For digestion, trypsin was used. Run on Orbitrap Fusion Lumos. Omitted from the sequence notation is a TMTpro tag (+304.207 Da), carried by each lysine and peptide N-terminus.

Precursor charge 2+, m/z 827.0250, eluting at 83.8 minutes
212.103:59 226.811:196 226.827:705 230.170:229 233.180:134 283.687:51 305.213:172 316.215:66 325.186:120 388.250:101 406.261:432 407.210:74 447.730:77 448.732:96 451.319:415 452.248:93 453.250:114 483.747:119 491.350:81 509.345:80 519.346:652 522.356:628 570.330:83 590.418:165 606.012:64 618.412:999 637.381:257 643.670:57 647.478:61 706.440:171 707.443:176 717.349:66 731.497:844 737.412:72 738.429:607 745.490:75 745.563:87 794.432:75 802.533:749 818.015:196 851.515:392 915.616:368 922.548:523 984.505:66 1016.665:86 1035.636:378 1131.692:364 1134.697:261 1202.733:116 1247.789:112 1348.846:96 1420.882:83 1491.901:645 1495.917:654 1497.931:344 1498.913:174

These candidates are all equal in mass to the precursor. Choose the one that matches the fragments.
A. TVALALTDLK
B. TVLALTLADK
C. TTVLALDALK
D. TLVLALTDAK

TLVLALTDAK, option D.

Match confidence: firm
Identified fragments:
cleaved tag 305.213
b1 406.261
y1 451.319
a2 491.350
b2 519.346
y2 522.356
a3 590.418
b3 618.412
y3 637.381
b4 731.497
y4 738.429
b5 802.533
parent-18(2+) 818.015
y5 851.515
b6 915.616
y6 922.548
b7 1016.665
y7 1035.636
b8 1131.692
y8 1134.697
b9 1202.733
y9 1247.789